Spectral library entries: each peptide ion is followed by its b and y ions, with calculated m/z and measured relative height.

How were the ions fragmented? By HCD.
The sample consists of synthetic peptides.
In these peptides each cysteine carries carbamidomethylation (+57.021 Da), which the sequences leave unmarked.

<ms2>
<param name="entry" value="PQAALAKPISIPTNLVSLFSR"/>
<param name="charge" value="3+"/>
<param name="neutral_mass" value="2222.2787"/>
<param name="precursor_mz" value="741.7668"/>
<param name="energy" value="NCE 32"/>
<moz>175.119 226.119 262.151 297.156 368.193 389.235 409.219 445.777 481.277 489.293 522.303 545.835 552.314 567.319 594.361 609.336 623.861 644.885 680.409 701.906 708.404 758.448 772.446 777.462 821.488 836.493 872.012 890.546 928.554 935.531 964.072 977.578 999.591 1036.579 1063.620 1090.662 1133.631 1246.715 1333.747 1446.832 1543.884</moz>
<I>3 39 3 25 19 4 7 3 16 5 5 6 20 33 1 40 3 2 12 3 41 3 4 3 13 5 2 3 2 21 3 9 8 18 2 20 100 4 8 2 19</I>
<annotation>"y(1)" "b(2)" "y(2)" "b(3)" "b(4)" "b(8)++" "y(3)" "b(9)++" "b(5)" "b(10)++" "y(4)" "b(11)++" "b(6)" "y(10)++" "b(12)++" "y(5)" "y(11)++" "b(13)++" "b(7)" "b(14)++" "y(6)" "b(15)++" "y(14)++" "b(8)" "y(7)" "y(15)++" "y(16)++" "b(9)" "y(17)++" "y(8)" "y(18)++" "b(10)" "y(19)++" "y(9)" "y(20)++" "b(11)" "y(10)" "y(11)" "y(12)" "y(13)" "y(14)"</annotation>
</ms2>

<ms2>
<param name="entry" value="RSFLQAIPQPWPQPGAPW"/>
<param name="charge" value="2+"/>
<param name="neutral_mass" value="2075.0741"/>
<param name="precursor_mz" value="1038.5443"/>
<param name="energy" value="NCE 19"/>
<moz>205.097 244.140 302.150 373.187 391.209 504.293 527.261 569.822 632.352 655.320 662.862 703.389 711.388 752.373 775.417 816.473 823.944 852.454 887.973 913.525 936.499 938.452 1035.505 1041.584 1138.637 1163.563 1260.616 1324.716 1373.700 1421.769 1444.737 1549.827 1572.796 1703.902 1774.939</moz>
<I>1 1 73 4 1 3 70 1 4 1 1 7 1 39 5 100 2 2 29 1 2 1 21 24 1 1 59 34 3 1 1 32 1 1 21</I>
<annotation>"y(1)" "b(2)" "y(2)" "y(3)" "b(3)" "b(4)" "y(5)" "b(10)++" "b(5)" "y(6)" "b(11)++" "b(6)" "b(12)++" "y(7)" "b(13)++" "b(7)" "b(14)++" "b(15)++" "b(16)++" "b(8)" "b(17)++" "y(8)" "y(9)" "b(9)" "b(10)" "y(10)" "y(11)" "b(11)" "y(12)" "b(12)" "y(13)" "b(13)" "y(14)" "b(15)" "b(16)"</annotation>
</ms2>

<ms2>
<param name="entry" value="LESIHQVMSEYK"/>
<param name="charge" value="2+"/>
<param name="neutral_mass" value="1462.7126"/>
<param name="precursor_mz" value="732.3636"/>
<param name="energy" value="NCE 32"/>
<moz>147.113 243.134 310.176 330.166 439.219 443.250 511.242 526.251 567.784 580.309 611.300 657.291 675.822 708.367 756.360 807.436 884.418 938.476 1021.477 1025.508 1134.561 1154.551 1221.593 1317.614 1350.636</moz>
<I>66 58 100 53 8 4 83 30 11 28 48 38 23 36 48 35 61 21 95 12 9 24 34 9 4</I>
<annotation>"y(1)" "b(2)" "y(2)" "b(3)" "y(3)" "b(4)" "y(8)++" "y(4)" "y(9)++" "b(5)" "y(10)++" "y(5)" "y(11)++" "b(6)" "y(6)" "b(7)" "y(7)" "b(8)" "y(8)" "b(9)" "y(9)" "b(10)" "y(10)" "b(11)" "y(11)"</annotation>
</ms2>

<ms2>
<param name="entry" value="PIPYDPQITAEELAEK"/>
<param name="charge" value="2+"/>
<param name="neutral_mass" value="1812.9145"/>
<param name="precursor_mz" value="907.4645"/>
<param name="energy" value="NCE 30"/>
<moz>147.113 211.144 276.155 347.193 460.277 586.287 589.319 614.825 672.338 789.399 802.396 890.447 1003.531 1131.589 1228.642 1343.669 1603.785</moz>
<I>17 25 6 11 6 10 7 29 10 11 100 36 17 7 85 24 28</I>
<annotation>"y(1)" "b(2)" "y(2)" "y(3)" "y(4)" "b(5)" "y(5)" "y(11)++" "y(12)++" "y(7)" "y(14)++" "y(8)" "y(9)" "y(10)" "y(11)" "y(12)" "y(14)"</annotation>
</ms2>

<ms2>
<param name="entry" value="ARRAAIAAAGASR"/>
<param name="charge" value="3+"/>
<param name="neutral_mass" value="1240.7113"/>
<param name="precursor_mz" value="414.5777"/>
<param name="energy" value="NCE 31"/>
<moz>167.098 175.119 192.627 195.608 228.146 231.127 262.151 263.664 266.646 302.164 320.206 333.188 355.725 384.247 390.210 391.243 394.225 426.762 455.272 461.247 490.791 507.794 526.321 532.284 534.307 603.321 639.405 710.442 716.405 781.479 787.442 858.479 909.538</moz>
<I>1 45 18 1 8 8 7 22 5 2 14 7 27 1 98 22 1 20 64 100 51 11 4 78 31 57 3 2 7 1 6 4 1</I>
<annotation>"y(3)++" "y(1)" "b(3)++" "y(4)++" "b(2)" "y(5)++" "y(2)" "b(5)++" "y(6)++" "y(7)++" "b(6)++" "y(3)" "b(7)++" "b(3)" "y(4)" "b(8)++" "y(9)++" "b(9)++" "b(10)++" "y(5)" "b(11)++" "y(11)++" "b(5)" "y(6)" "b(12)++" "y(7)" "b(6)" "b(7)" "y(8)" "b(8)" "y(9)" "y(10)" "b(10)"</annotation>
</ms2>

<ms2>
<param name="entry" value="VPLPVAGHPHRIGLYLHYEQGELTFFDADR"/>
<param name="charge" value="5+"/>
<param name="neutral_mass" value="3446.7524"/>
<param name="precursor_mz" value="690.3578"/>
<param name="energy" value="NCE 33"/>
<moz>175.119 197.128 290.146 310.213 312.143 361.183 385.677 407.265 436.201 476.210 492.743 506.334 620.025 623.278 717.393 760.080 770.347 779.087 804.462 822.101 859.796 861.004 871.394 893.478 929.534 984.479 991.524 1170.543 1232.648</moz>
<I>31 66 4 20 8 50 8 4 2 81 2 1 2 100 5 4 55 6 3 20 3 4 24 2 5 8 2 3 4</I>
<annotation>"y(1)" "b(2)" "y(2)" "b(3)" "y(5)++" "y(3)" "y(6)++" "b(4)" "y(7)++" "y(4)" "y(8)++" "b(5)" "b(17)+++" "y(5)" "b(19)+++" "b(20)+++" "y(6)" "b(21)+++" "b(15)++" "b(22)+++" "b(23)+++" "b(16)++" "y(7)" "b(24)+++" "b(17)++" "y(8)" "b(26)+++" "y(10)" "b(22)++"</annotation>
</ms2>